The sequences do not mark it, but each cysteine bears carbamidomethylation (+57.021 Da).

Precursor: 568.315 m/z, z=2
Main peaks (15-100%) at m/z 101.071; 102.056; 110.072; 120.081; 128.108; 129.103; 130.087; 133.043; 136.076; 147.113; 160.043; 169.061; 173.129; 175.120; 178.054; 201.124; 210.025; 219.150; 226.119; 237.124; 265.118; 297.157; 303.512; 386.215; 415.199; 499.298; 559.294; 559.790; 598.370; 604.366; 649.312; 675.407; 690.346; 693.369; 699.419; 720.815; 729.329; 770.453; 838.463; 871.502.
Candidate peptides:
1) TYTATVIPNR [90%]
Share of listed intensity explained: 37%
Protein match: DNA-directed RNA polymerase subunit beta (rpoB, A0ABT6T956)
Protein positions: 156-165
Precursor neutral mass: 1134.615 Da
Marked peaks: y1 at 175.120, y3 at 386.215, y4 at 499.298, y5 at 598.370, y6 at 699.419, y7 at 770.453, y8 at 871.502, b2 at 265.118, a2 at 237.124, prec-NH3++ at 559.790, imm(Y) at 136.076

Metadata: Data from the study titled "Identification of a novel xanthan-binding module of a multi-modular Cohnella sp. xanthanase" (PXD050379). The specimen is from Cohnella sp. Conditions of this sample: strain: 56 VKM B-36720; genome: JAZDQE000000000; material: culture supernatant (secretome); extract: in-gel tryptic digest. Cleaved with trypsin. Instrument and fragmentation method: Q Exactive HF, HCD.